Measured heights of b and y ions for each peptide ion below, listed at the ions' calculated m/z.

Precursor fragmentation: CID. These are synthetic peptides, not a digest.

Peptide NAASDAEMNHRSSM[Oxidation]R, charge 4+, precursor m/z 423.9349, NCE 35
<peaks>
mz 175.119 intens 13 y1
mz 186.087 intens 248 b2
mz 205.097 intens 1 y3^2
mz 218.111 intens 3 y5^3
mz 248.613 intens 1 y4^2
mz 257.124 intens 43 b3
mz 263.798 intens 6 y6^3
mz 322.154 intens 11 y2
mz 326.663 intens 11 y5^2
mz 344.156 intens 24 b4
mz 345.492 intens 155 y8^3
mz 388.506 intens 46 y9^3
mz 395.193 intens 82 y6^2
mz 399.840 intens 70 b11^3
mz 409.186 intens 113 y3
mz 428.851 intens 5 b12^3
mz 450.528 intens 153 y11^3
mz 452.214 intens 52 y7^2
mz 459.183 intens 28 b5
mz 479.538 intens 668 y12^3
mz 496.218 intens 12 y4
mz 506.874 intens 34 b14^3
mz 517.735 intens 90 y8^2
mz 521.206 intens 50 b10^2
mz 530.221 intens 1000 b6
mz 582.256 intens 34 y9^2
mz 599.257 intens 8 b11^2
mz 617.774 intens 20 y10^2
mz 652.320 intens 1 y5
mz 659.263 intens 9 b7
mz 675.288 intens 41 y11^2
mz 686.289 intens 1 b13^2
mz 718.804 intens 5 y12^2
mz 754.322 intens 1 y13^2
mz 790.304 intens 1 b8
mz 904.346 intens 2 b9
</peaks>

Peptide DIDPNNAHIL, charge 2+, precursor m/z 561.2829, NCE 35
<peaks>
mz 229.118 intens 303 b2
mz 245.186 intens 18 y2
mz 284.166 intens 7 y5^2
mz 341.188 intens 6 y6^2
mz 344.145 intens 365 b3
mz 382.245 intens 85 y3
mz 389.714 intens 258 y7^2
mz 439.194 intens 16 b8^2
mz 441.198 intens 20 b4
mz 447.227 intens 720 y8^2
mz 453.282 intens 63 y4
mz 495.736 intens 111 b9^2
mz 503.769 intens 28 y9^2
mz 555.241 intens 2 b5
mz 567.325 intens 16 y5
mz 669.284 intens 48 b6
mz 681.368 intens 27 y6
mz 740.321 intens 57 b7
mz 778.421 intens 1000 y7
mz 877.380 intens 36 b8
mz 893.448 intens 930 y8
mz 990.464 intens 25 b9
</peaks>

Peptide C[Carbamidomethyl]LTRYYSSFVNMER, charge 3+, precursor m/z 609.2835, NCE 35
<peaks>
mz 175.119 intens 34 y1
mz 218.105 intens 9 y3^2
mz 266.139 intens 19 b4^2
mz 274.122 intens 70 b2
mz 275.126 intens 28 y4^2
mz 304.162 intens 102 y2
mz 324.660 intens 72 y5^2
mz 375.170 intens 22 b3
mz 398.195 intens 155 y6^2
mz 429.202 intens 240 b6^2
mz 435.202 intens 233 y3
mz 441.711 intens 99 y7^2
mz 472.718 intens 200 b7^2
mz 485.227 intens 88 y8^2
mz 516.234 intens 231 b8^2
mz 531.271 intens 43 b4
mz 549.245 intens 1000 y4
mz 566.758 intens 252 y9^2
mz 589.769 intens 442 b9^2
mz 639.303 intens 355 b10^2
mz 648.290 intens 876 y10^2
mz 648.313 intens 876 y5
mz 694.334 intens 49 b5
mz 696.324 intens 128 b11^2
mz 726.340 intens 56 y11^2
mz 761.844 intens 110 b12^2
mz 776.864 intens 469 y12^2
mz 795.382 intens 287 y6
mz 826.366 intens 93 b13^2
mz 833.406 intens 25 y13^2
mz 857.397 intens 115 b6
mz 882.414 intens 165 y7
mz 944.429 intens 117 b7
mz 969.446 intens 160 y8
mz 1031.462 intens 169 b8
mz 1132.509 intens 16 y9
mz 1178.530 intens 112 b9
mz 1277.598 intens 11 b10
mz 1295.573 intens 1 y10
mz 1391.641 intens 1 b11
</peaks>